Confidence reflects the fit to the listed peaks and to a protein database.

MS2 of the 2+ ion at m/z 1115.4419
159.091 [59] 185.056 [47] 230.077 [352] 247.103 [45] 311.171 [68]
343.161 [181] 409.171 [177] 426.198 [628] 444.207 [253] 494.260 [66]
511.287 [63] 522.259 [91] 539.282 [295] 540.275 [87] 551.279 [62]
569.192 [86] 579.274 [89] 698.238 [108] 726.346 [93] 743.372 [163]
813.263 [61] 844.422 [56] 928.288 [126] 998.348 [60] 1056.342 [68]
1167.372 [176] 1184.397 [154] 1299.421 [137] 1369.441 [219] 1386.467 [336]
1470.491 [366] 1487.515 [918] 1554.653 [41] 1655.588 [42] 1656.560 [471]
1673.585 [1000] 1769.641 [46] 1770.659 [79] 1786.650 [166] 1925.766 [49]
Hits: {"DNLTLWTSDQQDDEGGEGNN plus a sodium ion in place of a proton (+21.982 Da), site not determined": 0.90}
Measured neutral mass: 2228.869 Da
Assignments: 247.103 is y(2), 569.192 is y(6), 698.238 is y(7), 813.263 is y(8), 928.288 is y(9), 1056.342 is y(10), 1184.397 is y(11), 1299.421 is y(12), 1386.467 is y(13), 1487.515 is y(14), 1673.585 is y(15), 1786.650 is y(16), 230.077 is b(2), 343.161 is b(3), 444.207 is b(4), 743.372 is b(6), 844.422 is b(7), 1167.372 is y(11)-NH3, 1369.441 is y(13)-NH3, 1470.491 is y(14)-NH3, 1655.588 is y(15)-H2O, 1656.560 is y(15)-NH3, 1769.641 is y(16)-NH3, 426.198 is b(4)-H2O, 539.282 is b(5)-H2O, 540.275 is b(5)-NH3, 726.346 is b(6)-NH3, 159.091 is immonium W, 1770.659 is y(16)-NH3+i

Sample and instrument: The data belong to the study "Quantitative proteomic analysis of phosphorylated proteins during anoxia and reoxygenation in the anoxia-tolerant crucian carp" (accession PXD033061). The sample originates from Carassius carassius. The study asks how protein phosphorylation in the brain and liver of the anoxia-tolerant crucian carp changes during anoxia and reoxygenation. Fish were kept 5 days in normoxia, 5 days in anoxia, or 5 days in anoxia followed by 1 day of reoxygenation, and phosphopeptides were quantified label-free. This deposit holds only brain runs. Recorded for this sample: material: brain; extract: phosphopeptides (TiO2 enrichment). For digestion, trypsin was used. Data acquired on Q Exactive.